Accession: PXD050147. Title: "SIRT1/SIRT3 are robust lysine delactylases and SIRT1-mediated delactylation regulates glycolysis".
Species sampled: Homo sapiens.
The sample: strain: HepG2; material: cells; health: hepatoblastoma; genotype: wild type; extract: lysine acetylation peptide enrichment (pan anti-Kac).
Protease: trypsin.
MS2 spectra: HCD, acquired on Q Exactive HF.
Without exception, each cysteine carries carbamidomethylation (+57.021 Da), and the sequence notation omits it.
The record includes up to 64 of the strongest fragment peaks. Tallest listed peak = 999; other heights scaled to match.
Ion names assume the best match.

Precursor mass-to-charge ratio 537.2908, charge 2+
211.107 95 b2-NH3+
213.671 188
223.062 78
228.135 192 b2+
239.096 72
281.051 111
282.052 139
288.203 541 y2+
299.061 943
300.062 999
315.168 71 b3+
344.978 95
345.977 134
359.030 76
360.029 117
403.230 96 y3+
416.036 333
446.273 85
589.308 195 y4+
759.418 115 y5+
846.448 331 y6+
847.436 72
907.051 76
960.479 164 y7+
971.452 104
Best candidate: LNSK[+42.0106]WDLR, secure, 99%
Molecular formula: C48H76N14O14
Precursor error: +0.5 ppm
Taxon: Homo sapiens
Residues the ladder does not order: L7-R8